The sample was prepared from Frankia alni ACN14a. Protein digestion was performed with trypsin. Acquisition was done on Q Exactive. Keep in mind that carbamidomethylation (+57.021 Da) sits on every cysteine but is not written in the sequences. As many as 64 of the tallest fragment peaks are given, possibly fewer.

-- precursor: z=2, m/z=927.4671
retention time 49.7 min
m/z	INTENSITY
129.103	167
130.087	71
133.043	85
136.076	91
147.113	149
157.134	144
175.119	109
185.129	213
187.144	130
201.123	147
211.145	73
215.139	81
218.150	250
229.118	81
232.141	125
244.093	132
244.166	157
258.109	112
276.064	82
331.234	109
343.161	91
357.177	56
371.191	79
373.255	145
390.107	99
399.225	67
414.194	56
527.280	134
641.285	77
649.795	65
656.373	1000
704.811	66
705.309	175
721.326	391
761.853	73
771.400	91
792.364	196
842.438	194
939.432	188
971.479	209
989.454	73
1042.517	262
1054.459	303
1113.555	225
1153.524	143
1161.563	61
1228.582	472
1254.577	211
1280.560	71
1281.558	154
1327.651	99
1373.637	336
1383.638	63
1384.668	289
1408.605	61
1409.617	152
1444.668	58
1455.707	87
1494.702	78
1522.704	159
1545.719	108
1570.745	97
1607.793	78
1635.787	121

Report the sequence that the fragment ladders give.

The precursor, m/z 927.4671 with charge state 2+, has neutral mass 1852.920 Da.

y ladder as read from the C-terminus, with water plus a proton (19.018) as the base:
y1 175.119: +156.101 = R
y3 373.255: +198.136 = a mass that would fit V + V
y ion 656.373: +283.118 = tentatively P + W, order unknown
y ion 771.400: +115.027 = D
y ion 842.438: +71.038 = A
y ion 971.479: +129.041 = E
y ion 1042.517: +71.038 = A
y ion 1113.555: +71.038 = A
y ion 1228.582: +115.027 = D
y ion 1327.651: +99.069 = V
y ion 1384.668: +57.017 = G
y ion 1455.707: +71.039 = A
y ion 1570.745: +115.038 = D
Intact peptide (MH+) less the final y ion: 283.18 = a gap (residues unknown)

b series, read from the N-terminus, beginning at a proton (1.007):
b2 185.129: +184.122 = tentatively A + L/I, order unknown
b4 399.225: +214.096 = tentatively D + V, order unknown
b ion 527.280: +128.055 = tentatively Q, or A + G, order unknown

Given the precursor mass, the b ion at 185.129 and the y ion at 1570.745 break bonds that are 99.06 apart: V

So far the sequence reads [gap 184.122]VDAGVDAAEAD[gap 283.118][gap 198.136]R, with masses in place of the unread parts.

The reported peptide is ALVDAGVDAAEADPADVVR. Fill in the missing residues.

The gap of 184.122 is AL, calculated 184.121.
The gap of 283.118 is PAD, calculated 283.117.
The gap of 198.136 is VV, calculated 198.137.
The whole peptide comes to 1852.917 Da, against 1852.920 measured.

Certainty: 0.99
Interpreted peaks: a2 = 157.13, y1 = 175.12, b2 = 185.13, int. DAG = 244.09, int. DAA = 258.11, int. VDAG = 343.16, int. VDAA = 357.18, y3 = 373.26, b4 = 399.23, b6 = 527.28, y6 = 656.37, y7 = 771.40, y8 = 842.44, y9 = 971.48, y10 = 1042.52, y11 = 1113.56, y12 = 1228.58, y13 = 1327.65, y14 = 1384.67, y15 = 1455.71, y16 = 1570.75
Likely co-fragmented peptide: DIDQETVDFAPNYDGR [z=2] - b2 = 229.12, y2 = 232.14, y6 = 721.33, y7 = 792.36, y8 = 939.43, y9 = 1054.46, y10 = 1153.52, y11 = 1254.58